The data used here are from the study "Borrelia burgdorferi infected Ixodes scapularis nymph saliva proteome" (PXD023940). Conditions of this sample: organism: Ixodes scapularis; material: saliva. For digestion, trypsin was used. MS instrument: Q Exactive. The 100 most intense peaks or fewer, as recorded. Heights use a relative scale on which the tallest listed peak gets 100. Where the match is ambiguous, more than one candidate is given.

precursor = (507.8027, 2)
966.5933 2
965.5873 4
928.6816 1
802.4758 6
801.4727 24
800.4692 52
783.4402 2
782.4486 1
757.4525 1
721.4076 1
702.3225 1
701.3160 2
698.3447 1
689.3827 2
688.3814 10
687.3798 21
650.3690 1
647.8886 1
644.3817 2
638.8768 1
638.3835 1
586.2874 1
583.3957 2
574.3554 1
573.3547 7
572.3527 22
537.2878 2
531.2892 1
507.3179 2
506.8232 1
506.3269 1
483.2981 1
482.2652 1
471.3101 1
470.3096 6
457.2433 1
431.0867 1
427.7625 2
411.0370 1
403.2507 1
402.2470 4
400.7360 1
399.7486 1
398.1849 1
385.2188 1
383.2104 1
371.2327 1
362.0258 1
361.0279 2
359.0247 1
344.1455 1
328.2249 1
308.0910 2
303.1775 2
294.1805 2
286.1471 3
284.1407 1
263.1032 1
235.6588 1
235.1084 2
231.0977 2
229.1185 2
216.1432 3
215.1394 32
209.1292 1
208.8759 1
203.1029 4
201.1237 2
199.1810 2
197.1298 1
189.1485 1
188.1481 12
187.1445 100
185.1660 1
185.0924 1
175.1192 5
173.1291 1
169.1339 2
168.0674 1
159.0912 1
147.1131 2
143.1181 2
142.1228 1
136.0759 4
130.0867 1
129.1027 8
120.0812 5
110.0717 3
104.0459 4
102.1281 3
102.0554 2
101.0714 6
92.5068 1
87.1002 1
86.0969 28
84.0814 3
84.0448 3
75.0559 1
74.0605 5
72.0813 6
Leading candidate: TLLLDGVQR (prob. 0.80); else TLLDLGVQR (prob. 0.15)
Two adjacent residues could be the other way round.
Observed mass: 1013.591 Da
Explained peaks (top candidate): 175.1192 = y1 | 303.1775 = y2 | 402.2470 = y3 | 687.3798 = y6 | 800.4692 = y7 | 400.7360 = y7^2+ | 215.1394 = b2 | 328.2249 = b3 | 385.2188 = y3-NH3 | 782.4486 = y7-H2O | 783.4402 = y7-NH3 | 197.1298 = b2-H2O | 74.0605 = a1 | 187.1445 = a2 | 201.1237 = int LD-CO | 229.1185 = int LD | 72.0813 = immonium V | 84.0448 = immonium Q-NH3 | 86.0969 = immonium L/I | 101.0714 = immonium Q | 87.1002 = immonium L/I isotope | 188.1481 = a2 isotope | 216.1432 = b2 isotope | 403.2507 = y3 isotope | 688.3814 = y6 isotope | 689.3827 = y6 2nd isotope | 801.4727 = y7 isotope | 802.4758 = y7 2nd isotope